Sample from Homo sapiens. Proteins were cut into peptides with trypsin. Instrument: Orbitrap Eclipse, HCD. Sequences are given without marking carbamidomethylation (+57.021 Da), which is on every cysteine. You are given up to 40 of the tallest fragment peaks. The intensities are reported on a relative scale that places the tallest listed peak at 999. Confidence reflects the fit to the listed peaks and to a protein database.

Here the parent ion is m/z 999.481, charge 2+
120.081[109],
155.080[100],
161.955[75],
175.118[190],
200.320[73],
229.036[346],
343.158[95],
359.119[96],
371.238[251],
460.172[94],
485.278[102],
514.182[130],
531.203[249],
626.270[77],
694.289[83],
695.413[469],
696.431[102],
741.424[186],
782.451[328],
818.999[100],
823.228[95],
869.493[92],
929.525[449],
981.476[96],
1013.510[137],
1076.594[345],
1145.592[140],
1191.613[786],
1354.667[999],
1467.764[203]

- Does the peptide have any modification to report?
  Yes, it carries deamidation on N8.

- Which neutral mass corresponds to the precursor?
  The value is 1996.947 Da, the product of (m/z − 1.00728) and 2.

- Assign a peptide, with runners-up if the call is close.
  ATENDIYN[+0.9840]FFSPLNPVR 99%

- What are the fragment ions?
  120.081 -> F immonium | 155.080 -> b_2-H2O+ | 175.118 -> y_1+ | 343.158 -> NDI internal | 359.119 -> END internal | 371.238 -> y_3+ | 485.278 -> y_4+ | 514.182 -> b_5-NH3+ | 531.203 -> b_5+ | 626.270 -> b_6-H2O+ | 695.413 -> y_6+ | 782.451 -> y_7+ | 929.525 -> y_8+ | 1076.594 -> y_9+ | 1191.613 -> y_10+ | 1354.667 -> y_11+ | 1467.764 -> y_12+

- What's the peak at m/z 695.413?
  The ion y_6+ accounts for m/z 695.413: the last 6 residues (PLNPVR), charge 1+.

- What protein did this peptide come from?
  Heterogeneous nuclear ribonucleoprotein H (HNRNPH1, P31943), residues 300 to 316; it is shared, with other genes numbering 1.

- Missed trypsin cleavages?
  None present.